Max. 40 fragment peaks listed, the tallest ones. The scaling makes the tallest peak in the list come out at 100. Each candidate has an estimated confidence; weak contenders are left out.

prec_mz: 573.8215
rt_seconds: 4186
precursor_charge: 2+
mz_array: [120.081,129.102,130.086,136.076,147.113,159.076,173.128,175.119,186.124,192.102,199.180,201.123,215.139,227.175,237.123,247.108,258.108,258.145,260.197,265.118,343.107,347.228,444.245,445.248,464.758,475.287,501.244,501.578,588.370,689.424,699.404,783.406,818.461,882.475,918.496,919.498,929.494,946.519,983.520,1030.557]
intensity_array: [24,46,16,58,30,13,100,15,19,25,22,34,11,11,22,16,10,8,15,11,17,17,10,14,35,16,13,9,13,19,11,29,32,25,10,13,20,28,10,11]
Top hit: SLQETIQSLK, probability 0.99
Chemical formula: C49H87N13O18
Theoretical neutral mass: 1145.6292 Da
Precursor error: -0.7 ppm
Explained intensity: 52%
Cleavages seen: 8 of 9
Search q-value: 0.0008
Protein: Transmembrane protein 214 (TMEM214, Q6NUQ4)
Protein positions: 435-444
Residues whose order the peaks leave open: S1-L2
Fragment annotation: 129.102 -> y(1)-H2O; 130.086 -> y(1)-NH3; 147.113 -> y(1); 173.128 -> a(2); 201.123 -> b(2); 215.139 -> TI internal; 258.108 -> QE internal; 260.197 -> y(2); 347.228 -> y(3); 464.758 -> y(8)-H2O(2+); 475.287 -> y(4); 588.370 -> y(5); 689.424 -> y(6); 818.461 -> y(7); 929.494 -> y(8)-NH3; 946.519 -> y(8)

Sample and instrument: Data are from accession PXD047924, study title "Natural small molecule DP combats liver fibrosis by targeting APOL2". The sample derives from Homo sapiens. Conditions of this sample: strain: LX-2; material: hepatic stellate cell lysate (in vitro labeling); comparison: 10 µM DP-PT probe versus 10 µM DP-PT probe plus 50 µM DP. Digestion protease: trypsin. The instrument in this experiment was Q Exactive; ions were fragmented by HCD.